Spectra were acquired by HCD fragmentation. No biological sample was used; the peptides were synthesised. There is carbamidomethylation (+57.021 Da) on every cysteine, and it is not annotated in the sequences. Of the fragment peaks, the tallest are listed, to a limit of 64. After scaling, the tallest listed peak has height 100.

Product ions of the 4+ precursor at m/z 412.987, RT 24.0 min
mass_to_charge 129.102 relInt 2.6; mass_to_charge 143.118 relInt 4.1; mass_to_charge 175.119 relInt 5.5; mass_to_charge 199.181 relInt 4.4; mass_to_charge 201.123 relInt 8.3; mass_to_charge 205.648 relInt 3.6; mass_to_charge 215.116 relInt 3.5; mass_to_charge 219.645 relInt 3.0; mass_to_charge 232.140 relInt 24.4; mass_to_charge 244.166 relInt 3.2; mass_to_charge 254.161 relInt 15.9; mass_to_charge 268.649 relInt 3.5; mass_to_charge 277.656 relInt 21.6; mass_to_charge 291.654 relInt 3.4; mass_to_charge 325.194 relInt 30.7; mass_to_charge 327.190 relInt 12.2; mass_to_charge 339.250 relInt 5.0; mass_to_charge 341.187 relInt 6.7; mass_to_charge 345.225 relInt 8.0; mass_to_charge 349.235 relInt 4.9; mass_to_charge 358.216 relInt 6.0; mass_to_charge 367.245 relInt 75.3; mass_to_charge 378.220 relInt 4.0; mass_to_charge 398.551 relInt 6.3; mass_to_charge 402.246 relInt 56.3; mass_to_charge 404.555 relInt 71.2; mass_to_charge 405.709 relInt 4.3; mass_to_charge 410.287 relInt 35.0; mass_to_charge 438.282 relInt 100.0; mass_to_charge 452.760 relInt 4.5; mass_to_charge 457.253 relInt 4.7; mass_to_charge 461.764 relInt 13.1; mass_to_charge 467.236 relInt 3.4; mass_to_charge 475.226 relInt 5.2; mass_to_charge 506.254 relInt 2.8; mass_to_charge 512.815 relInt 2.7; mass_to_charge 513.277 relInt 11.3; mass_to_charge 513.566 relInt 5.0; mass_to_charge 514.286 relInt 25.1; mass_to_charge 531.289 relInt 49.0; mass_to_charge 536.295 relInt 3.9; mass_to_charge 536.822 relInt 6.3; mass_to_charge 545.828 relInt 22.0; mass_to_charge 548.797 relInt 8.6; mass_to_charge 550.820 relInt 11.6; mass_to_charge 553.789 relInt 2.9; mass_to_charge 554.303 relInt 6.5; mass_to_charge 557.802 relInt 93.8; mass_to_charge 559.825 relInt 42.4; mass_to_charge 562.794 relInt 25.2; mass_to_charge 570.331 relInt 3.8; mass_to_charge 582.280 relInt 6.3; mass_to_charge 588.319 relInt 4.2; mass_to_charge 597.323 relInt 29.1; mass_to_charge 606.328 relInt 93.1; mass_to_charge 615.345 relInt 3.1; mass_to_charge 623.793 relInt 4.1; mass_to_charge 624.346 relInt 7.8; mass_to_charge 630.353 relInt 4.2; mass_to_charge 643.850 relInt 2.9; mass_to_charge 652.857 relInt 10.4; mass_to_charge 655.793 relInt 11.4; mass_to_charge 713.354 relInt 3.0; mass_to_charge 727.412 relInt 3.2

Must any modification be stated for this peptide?
No reportable modification.

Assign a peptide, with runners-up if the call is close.
RPLAPSGRSPVEGLGR - 99%

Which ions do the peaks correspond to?
175.119 → y1
232.140 → y2
345.225 → y3
402.246 → y4
531.289 → y5
630.353 → y6
727.412 → y7
514.286 → y10^2+
557.802 → y11^2+
606.328 → y12^2+
404.555 → y12^3+
254.161 → b2
367.245 → b3
438.282 → b4
219.645 → b4^2+
461.764 → b9^2+
559.825 → b11^2+
624.346 → b12^2+
652.857 → b13^2+
215.116 → y2-NH3
513.277 → y5-H2O
548.797 → y11-H2O^2+
597.323 → y12-H2O^2+
349.235 → b3-H2O
452.760 → b9-H2O^2+
550.820 → b11-H2O^2+
615.345 → b12-H2O^2+
643.850 → b13-H2O^2+
339.250 → a3
410.287 → a4

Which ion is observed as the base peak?
m/z 438.282 is identified as b4, representing the first 4 residues (RPLA), charge 1+.

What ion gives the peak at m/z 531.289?
The signal at m/z 531.289 corresponds to y5, namely the last 5 residues (EGLGR), charge 1+.

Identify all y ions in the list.
y1, y2, y3, y4, y5, y6, y7, y10, y11 and y12.

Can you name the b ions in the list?
b2, b3, b4, b9, b11, b12 and b13.